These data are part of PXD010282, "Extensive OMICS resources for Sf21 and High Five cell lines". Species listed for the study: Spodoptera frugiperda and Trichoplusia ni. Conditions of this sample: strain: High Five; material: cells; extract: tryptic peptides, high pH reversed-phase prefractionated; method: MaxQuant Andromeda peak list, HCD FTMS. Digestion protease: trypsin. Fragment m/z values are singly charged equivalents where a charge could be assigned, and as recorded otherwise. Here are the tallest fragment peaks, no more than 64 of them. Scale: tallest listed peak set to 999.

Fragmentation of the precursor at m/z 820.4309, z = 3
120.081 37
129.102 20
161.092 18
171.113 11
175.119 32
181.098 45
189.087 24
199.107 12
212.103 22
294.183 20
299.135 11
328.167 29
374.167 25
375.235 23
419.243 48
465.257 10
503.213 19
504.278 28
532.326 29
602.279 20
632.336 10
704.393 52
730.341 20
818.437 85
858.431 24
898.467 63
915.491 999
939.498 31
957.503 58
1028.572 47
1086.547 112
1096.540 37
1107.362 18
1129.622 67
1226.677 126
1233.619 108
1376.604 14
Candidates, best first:
- TSGQEVQKVEFPTIPNSLELSR | high, 99%
Molecular formula: C107H175N29O37
Precursor mass error: +0.2 ppm
Intensity explained: 90%
Backbone bonds with an ion: 17 of 21
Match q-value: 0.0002
Residues whose order the peaks leave open: T1-S2, G3-Q4, S17-L18, L20-S21
Fragment ions:
* 120.081 = imm(F)
* 161.092 = a2
* 171.113 = int PT-CO
* 175.119 = y1
* 181.098 = int PT-H2O
* 189.087 = b2
* 199.107 = int PT
* 212.103 = int PN
* 299.135 = int PNS
* 374.167 = b4
* 375.235 = y3
* 503.213 = b5
* 504.278 = y4
* 602.279 = b6
* 704.393 = y6
* 730.341 = b7
* 818.437 = y7
* 858.431 = b8
* 898.467 = y8-NH3
* 915.491 = y8
* 939.498 = b9-H2O
* 957.503 = b9
* 1028.572 = y9
* 1086.547 = b10
* 1129.622 = y10
* 1226.677 = y11
* 1233.619 = b11